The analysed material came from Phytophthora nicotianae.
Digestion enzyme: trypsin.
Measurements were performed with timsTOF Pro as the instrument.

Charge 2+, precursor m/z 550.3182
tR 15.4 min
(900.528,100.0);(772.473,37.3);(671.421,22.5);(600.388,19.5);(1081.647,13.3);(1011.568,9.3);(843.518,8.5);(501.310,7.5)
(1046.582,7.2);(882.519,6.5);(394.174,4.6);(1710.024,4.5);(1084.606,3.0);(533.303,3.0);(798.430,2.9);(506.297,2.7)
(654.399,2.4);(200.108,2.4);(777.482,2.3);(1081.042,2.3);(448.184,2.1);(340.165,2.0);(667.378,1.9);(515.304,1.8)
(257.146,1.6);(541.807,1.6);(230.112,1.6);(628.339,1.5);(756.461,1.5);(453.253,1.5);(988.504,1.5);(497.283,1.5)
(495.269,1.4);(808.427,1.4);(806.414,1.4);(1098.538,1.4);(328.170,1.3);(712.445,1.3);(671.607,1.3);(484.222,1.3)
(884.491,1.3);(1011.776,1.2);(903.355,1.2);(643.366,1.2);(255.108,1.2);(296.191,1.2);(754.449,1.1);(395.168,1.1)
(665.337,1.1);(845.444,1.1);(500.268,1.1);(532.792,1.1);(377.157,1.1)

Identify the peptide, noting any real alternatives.
AQGATAVINVR (99%)

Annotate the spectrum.
501.310 → y4
541.807 → precursor-NH3(2+)
600.388 → y5
654.399 → y6-NH3
671.421 → y6
754.449 → y7-H2O
772.473 → y7
808.427 → b9-H2O
843.518 → y8
882.519 → y9-H2O
900.528 → y9
1011.568 → y10-NH3

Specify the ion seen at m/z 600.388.
That's y5 at m/z 600.388, in other words the last 5 residues (VINVR), charge 1+.